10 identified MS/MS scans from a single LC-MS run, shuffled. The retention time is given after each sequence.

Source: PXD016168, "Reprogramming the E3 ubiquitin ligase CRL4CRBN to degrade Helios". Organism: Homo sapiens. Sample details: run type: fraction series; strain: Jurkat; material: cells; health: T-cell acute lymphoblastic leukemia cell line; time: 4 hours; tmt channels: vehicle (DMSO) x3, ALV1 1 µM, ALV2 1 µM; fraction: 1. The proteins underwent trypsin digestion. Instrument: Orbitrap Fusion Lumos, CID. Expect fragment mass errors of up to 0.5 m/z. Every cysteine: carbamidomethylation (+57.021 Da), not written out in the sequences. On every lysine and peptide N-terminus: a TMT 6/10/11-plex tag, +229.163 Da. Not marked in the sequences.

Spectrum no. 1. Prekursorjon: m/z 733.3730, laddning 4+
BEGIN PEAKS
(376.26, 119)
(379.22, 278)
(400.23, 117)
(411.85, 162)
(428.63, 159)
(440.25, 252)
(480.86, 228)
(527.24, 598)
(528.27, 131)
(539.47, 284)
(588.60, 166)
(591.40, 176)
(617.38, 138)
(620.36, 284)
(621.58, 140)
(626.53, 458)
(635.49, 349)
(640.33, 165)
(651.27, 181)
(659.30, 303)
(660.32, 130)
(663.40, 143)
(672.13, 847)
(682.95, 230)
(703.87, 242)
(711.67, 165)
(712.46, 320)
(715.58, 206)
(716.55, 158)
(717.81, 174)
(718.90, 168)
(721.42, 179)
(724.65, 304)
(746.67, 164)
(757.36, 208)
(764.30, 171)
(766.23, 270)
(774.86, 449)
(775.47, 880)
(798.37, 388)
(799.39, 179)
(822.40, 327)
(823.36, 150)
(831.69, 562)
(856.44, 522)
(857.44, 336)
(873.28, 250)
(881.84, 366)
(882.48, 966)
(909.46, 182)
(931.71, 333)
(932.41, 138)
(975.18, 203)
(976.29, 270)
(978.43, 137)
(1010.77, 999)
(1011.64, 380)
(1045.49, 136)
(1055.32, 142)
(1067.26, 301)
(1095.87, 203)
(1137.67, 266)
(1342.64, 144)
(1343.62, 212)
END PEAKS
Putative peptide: AVSDGYSCVTLGGDHSLAIGTISGHAR - secure, 99%
Fragment ions: 1010.77 b18²⁺ | 527.24 y5 | 831.69 y17²⁺ | 774.86 y16²⁺ | 798.37 y8 | 881.84 y18²⁺ | 931.71 y19²⁺ | 822.40 b6 | 659.30 b5 | 1067.26 b19²⁺ | 440.25 y4 | 703.87 y21³⁺ | 1343.62 b25²⁺ | 975.18 b17²⁺ | 1095.87 b20²⁺ or y11 | 909.46 b7 | 799.39 y8+i | 717.81 y14²⁺ | 588.60 y18³⁺ | 640.33 y6 | 746.67 y15²⁺ | 823.36 b6+i | 1055.32 y21²⁺ | 528.27 y5+i | 400.23 b2
tR = 95.3 min

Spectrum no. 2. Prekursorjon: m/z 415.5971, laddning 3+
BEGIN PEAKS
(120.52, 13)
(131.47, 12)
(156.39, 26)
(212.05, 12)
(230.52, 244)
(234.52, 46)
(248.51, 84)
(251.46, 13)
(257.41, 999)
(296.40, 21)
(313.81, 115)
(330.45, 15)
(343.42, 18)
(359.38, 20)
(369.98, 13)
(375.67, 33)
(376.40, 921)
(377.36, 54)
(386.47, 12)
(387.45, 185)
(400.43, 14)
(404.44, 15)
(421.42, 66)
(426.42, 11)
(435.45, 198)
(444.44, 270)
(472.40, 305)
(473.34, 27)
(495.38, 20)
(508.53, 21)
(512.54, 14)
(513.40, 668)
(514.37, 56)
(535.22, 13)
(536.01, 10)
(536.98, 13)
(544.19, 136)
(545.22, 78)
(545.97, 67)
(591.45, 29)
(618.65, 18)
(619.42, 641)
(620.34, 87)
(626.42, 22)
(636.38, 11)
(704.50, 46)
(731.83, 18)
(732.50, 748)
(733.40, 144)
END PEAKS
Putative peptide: LGLNQNK - probable, 90%
Fragment ions: 257.41 b3²⁺ | 376.40 y1 | 732.50 y4 | 513.40 b3 | 472.40 y2-H2O | 435.45 b6²⁺ | 733.40 y4+i | 514.37 b3+i | 377.36 y1+i | 495.38 b3-H2O
tR = 84.7 min

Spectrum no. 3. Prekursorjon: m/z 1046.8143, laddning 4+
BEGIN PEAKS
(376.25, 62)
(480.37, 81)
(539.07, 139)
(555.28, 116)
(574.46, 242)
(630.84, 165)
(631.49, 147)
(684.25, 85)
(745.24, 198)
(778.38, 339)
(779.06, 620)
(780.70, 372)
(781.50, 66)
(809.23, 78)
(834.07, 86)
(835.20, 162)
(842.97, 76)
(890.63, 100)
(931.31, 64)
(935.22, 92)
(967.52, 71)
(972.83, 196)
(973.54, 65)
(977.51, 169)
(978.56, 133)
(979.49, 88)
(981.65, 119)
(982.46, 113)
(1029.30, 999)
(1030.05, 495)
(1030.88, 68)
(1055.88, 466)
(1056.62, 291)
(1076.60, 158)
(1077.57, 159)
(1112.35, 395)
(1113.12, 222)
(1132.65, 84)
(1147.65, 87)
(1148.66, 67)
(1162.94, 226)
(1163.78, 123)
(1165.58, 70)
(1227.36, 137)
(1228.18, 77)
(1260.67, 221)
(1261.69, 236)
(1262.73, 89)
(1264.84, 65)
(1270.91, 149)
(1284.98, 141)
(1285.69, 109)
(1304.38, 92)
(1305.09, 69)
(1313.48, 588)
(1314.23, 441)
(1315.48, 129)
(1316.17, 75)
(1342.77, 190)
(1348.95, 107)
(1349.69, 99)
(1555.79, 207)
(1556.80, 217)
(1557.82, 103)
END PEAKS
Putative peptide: YQQQTVVAIDLAGDETIPGSSLLPGHVQAYQEAVK - secure, 99%
Fragment ions: 1029.30 b17-H2O²⁺ | 1313.48 y23²⁺ | 1055.88 y18²⁺ | 1112.35 y19²⁺ | 780.70 b12²⁺ | 778.38 y12²⁺ | 574.46 b8²⁺ or y8-H2O²⁺ | 1162.94 y20²⁺ | 1260.67 b9 | 1556.80 y12+i | 1555.79 y12 | 977.51 b6 | 835.20 y13²⁺ | 1077.57 b18-H2O²⁺ | 1076.60 b7 | 1284.98 y22²⁺ | 1227.36 y21²⁺ | 978.56 b6+i | 1315.48 b23²⁺ | 981.65 b16²⁺ | 1348.95 y24²⁺ | 1304.38 y23-H2O²⁺ | 935.22 y15²⁺ | 1147.65 b8 | 1165.58 y8 | 376.25 y1
tR = 187.7 min

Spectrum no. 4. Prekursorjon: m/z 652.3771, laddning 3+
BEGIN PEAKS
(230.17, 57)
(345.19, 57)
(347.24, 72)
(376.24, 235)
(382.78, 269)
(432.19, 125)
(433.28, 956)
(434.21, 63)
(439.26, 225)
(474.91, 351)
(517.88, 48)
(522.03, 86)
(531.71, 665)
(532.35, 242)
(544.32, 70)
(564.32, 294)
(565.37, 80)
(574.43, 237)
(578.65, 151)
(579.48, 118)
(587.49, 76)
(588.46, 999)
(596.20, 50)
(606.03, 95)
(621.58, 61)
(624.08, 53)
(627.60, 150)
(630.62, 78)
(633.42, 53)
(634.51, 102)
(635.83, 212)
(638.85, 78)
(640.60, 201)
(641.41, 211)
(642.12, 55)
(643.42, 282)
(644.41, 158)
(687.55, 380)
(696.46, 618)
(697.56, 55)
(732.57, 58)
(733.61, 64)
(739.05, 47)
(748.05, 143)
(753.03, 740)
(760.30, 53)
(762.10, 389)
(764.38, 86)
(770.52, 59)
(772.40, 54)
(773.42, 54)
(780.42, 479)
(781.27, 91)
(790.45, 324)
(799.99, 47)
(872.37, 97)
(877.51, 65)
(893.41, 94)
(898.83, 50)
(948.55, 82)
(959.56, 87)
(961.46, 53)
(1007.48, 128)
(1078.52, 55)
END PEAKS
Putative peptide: LVHNALANLESMGK - secure, 99%
Fragment ions: 588.46 b9²⁺ | 433.28 y2 | 753.03 b12-H2O²⁺ | 531.71 b8²⁺ | 696.46 b11²⁺ | 780.42 y5 | 762.10 b12²⁺ | 687.55 b11-H2O²⁺ | 474.91 b7²⁺ | 790.45 b13²⁺ | 564.32 y3 | 382.78 b5²⁺ | 376.24 y1 | 439.26 b6²⁺ | 1007.48 y7 | 893.41 y6 | 781.27 y5+i | 764.38 b5 | 948.55 b7 | 565.37 y3+i | 347.24 b4²⁺ | 877.51 b6 | 434.21 y2+i | 1078.52 y8 | 633.42 y4-H2O
tR = 140.0 min

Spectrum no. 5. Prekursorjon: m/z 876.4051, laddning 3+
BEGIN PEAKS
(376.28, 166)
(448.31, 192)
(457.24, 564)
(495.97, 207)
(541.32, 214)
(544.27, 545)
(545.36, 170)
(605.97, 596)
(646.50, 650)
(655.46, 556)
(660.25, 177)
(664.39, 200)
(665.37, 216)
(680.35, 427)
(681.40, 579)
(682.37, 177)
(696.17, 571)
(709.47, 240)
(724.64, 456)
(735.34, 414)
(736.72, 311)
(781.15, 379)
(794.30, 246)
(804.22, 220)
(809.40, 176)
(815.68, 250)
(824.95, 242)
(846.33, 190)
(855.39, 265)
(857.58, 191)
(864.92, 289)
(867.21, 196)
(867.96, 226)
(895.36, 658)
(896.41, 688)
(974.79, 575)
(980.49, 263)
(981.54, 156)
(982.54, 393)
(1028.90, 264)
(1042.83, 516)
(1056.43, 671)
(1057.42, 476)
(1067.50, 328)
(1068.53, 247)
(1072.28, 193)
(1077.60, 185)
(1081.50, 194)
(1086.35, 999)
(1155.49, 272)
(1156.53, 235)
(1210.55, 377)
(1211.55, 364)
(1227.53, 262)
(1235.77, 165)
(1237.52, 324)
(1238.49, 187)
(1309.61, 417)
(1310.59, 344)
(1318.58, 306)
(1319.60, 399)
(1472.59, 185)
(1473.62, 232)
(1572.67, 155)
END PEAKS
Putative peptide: AFSEACWEVYVCSQHSPANR - secure, 99%
Fragment ions: 1086.35 b16²⁺ | 896.41 y8 | 1056.43 y9 | 895.36 b6 | 681.40 y6 | 457.24 y4 | 655.46 y16³⁺ or b9²⁺ | 544.27 y5 | 1042.83 b15²⁺ | 1057.42 y9+i | 1309.61 b9 | 735.34 b5 | 982.54 y16²⁺ | 1210.55 b8 | 1310.59 b9+i | 736.72 b10²⁺ | 1318.58 y11 | 1155.49 y10 | 1227.53 b19²⁺ | 709.47 y12²⁺ | 1156.53 y10+i | 541.32 b7²⁺ | 664.39 b4 | 867.21 y14²⁺ | 1081.50 b7 | 448.31 b2 | 857.58 b12-H2O²⁺ | 1472.59 b10 | 682.37 y6+i | 660.25 y11²⁺ | 809.40 y7 | 545.36 y5+i
tR = 118.6 min

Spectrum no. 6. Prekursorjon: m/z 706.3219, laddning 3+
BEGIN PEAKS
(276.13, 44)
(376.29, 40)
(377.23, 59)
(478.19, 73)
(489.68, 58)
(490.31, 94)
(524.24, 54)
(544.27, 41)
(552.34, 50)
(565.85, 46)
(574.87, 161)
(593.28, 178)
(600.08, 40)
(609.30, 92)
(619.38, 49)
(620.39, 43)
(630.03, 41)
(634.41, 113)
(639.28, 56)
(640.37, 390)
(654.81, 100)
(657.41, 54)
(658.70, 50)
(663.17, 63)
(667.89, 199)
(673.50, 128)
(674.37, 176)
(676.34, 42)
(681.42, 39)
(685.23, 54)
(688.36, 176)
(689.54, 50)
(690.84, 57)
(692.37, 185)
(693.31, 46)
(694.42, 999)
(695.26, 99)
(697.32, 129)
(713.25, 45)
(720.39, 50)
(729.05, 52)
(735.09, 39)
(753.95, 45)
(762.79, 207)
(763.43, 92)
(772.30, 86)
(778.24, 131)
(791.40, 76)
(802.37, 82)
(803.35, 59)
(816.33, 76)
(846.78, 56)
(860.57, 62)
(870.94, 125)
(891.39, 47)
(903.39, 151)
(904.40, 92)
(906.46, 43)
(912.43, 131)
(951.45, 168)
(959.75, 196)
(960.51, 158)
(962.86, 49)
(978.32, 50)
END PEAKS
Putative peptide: EDDSSQSSTCVVDTTTR - secure, 99%
Fragment ions: 762.79 b12²⁺ | 692.37 y6 | 593.28 y5 | 674.37 y6-H2O | 951.45 y8 | 574.87 b9-H2O²⁺ | 912.43 b15-H2O²⁺ | 870.94 b14²⁺ or y16-H2O²⁺ | 654.81 b10-H2O²⁺ | 763.43 b5 | 791.40 y7 | 478.19 y4 | 377.23 y3 | 978.32 b7 | 891.39 b6 | 693.31 y6+i | 276.13 y2 | 676.34 b4
tR = 16.0 min

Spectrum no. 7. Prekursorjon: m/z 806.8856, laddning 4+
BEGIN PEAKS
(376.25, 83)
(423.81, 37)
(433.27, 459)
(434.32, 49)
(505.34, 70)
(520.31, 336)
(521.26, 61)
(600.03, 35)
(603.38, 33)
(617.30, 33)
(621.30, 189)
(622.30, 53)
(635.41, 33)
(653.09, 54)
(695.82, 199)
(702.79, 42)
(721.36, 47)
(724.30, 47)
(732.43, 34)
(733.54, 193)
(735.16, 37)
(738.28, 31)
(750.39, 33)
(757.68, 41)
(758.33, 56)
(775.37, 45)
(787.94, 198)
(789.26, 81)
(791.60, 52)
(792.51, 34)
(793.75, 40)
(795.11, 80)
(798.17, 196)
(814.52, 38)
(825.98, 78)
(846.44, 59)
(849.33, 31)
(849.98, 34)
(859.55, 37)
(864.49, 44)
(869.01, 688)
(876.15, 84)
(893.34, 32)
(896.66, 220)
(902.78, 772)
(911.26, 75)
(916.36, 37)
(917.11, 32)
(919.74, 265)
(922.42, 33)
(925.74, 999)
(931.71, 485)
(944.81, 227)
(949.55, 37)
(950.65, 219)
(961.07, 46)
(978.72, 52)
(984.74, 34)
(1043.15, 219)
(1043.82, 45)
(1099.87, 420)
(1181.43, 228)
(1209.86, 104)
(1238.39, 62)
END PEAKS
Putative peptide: AHYGSSAYGLVHCCYEIYGGETSGK - secure, 99%
Fragment ions: 902.78 b22³⁺ | 869.01 b21³⁺ | 931.71 b23³⁺ | 433.27 y2 | 1099.87 b17²⁺ | 520.31 y3 | 1181.43 b18²⁺ | 896.66 b14²⁺ or b22-H2O³⁺ | 1043.15 b16²⁺ | 950.65 b24³⁺ | 787.94 b18³⁺ or y12-H2O²⁺ | 733.54 b17³⁺ or y5-NH3 | 621.30 y4 | 1209.86 b19²⁺ | 376.25 y1 | 789.26 y6-H2O | 521.26 y3+i | 846.44 y7-H2O | 622.30 y4+i | 434.32 y2+i | 864.49 y7 | 732.43 y5-H2O | 750.39 y5 | 603.38 y4-H2O
tR = 89.0 min

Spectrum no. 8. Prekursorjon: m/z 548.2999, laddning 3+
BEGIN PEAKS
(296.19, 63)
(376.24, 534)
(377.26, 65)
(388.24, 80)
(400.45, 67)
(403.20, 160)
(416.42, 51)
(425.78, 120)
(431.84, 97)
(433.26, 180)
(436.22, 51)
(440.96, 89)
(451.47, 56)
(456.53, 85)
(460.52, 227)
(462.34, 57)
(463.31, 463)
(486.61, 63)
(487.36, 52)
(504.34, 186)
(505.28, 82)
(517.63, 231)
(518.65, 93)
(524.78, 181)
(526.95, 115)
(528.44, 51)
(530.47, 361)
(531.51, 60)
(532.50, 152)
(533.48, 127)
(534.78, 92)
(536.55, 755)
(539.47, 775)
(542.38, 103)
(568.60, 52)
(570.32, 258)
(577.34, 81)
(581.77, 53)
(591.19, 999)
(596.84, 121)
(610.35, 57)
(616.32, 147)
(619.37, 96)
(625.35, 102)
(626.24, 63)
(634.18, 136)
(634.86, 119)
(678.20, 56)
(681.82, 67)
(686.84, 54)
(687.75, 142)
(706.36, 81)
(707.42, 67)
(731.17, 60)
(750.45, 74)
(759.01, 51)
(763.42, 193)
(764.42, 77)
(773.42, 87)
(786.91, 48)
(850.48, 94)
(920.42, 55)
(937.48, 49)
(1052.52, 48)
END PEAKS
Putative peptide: SWLFSSDSQK - secure, 99%
Fragment ions: 591.19 y3 | 376.24 y1 | 570.32 b8²⁺ | 763.42 b4 | 504.34 y2 | 616.32 b3 | 634.18 b9²⁺ | 425.78 b5²⁺ | 526.95 b7²⁺ | 542.38 parent-H2O³⁺ | 625.35 b9-H2O²⁺ | 431.84 y6-H2O²⁺ | 850.48 b5 | 440.96 y6²⁺ | 505.28 y2+i | 706.36 y4 | 388.24 y5-H2O²⁺ | 764.42 b4+i | 377.26 y1+i | 296.19 y3²⁺ | 487.36 y2-NH3 | 937.48 b6 | 1052.52 b7
tR = 113.5 min

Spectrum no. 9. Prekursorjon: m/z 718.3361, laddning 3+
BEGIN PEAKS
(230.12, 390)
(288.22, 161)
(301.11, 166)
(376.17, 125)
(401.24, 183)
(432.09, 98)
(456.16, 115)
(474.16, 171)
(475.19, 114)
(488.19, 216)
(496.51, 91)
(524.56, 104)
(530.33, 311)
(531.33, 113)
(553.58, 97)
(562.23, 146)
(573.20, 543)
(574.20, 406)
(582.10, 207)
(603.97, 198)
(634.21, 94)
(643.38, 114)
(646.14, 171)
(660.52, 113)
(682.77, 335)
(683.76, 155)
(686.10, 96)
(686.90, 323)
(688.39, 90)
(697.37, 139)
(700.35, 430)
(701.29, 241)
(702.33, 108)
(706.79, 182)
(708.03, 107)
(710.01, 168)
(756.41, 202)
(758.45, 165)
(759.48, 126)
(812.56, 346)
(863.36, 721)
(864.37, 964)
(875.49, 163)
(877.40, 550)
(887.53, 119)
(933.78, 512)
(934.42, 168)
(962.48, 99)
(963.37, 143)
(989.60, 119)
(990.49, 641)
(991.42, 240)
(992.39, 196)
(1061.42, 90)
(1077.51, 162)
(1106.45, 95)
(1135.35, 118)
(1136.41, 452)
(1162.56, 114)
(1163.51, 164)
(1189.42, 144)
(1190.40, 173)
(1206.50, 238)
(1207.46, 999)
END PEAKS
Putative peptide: EEPDYQDCEDLEIIR - secure, 99%
Fragment ions: 863.36 b5 | 933.78 b13²⁺ | 700.35 b4 | 812.56 b11²⁺ | 530.33 y4 | 701.29 b4+i | 488.19 b2 | 401.24 y3 | 758.45 y6 | 288.22 y2 | 887.53 y7 | 643.38 y5 | 1162.56 y9 | 531.33 y4+i | 524.56 y8²⁺ | 1106.45 b7 | 634.21 b8²⁺
tR = 97.9 min

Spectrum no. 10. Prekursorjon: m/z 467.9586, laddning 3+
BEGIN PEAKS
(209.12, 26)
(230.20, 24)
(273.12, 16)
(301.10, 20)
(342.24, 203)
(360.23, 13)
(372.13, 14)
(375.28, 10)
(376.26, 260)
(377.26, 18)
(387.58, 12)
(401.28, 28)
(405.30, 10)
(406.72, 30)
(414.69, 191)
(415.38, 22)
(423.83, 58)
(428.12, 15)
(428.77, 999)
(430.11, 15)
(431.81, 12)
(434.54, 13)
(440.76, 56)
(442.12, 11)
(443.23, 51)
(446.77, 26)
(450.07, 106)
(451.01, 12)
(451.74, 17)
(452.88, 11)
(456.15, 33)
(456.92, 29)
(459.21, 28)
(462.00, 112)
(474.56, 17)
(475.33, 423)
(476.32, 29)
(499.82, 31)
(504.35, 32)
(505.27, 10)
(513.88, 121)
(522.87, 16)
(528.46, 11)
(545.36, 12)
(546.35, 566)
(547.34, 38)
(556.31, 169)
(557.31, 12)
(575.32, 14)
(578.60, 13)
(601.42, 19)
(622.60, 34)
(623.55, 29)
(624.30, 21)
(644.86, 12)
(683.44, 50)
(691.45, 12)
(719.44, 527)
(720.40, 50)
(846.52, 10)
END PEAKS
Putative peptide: NVIYHAVK - secure, 99%
Fragment ions: 428.77 b5²⁺ | 546.35 y3 | 719.44 b4 | 475.33 y2 | 376.26 y1 | 342.24 y4²⁺ | 414.69 y5-H2O²⁺ | 556.31 b3 | 513.88 b7²⁺ | 462.00 parent-H2O³⁺ | 423.83 y5²⁺ | 443.23 b2 | 683.44 y4 | 720.40 b4+i | 547.34 y3+i | 476.32 y2+i | 377.26 y1+i | 557.31 b3+i
tR = 37.9 min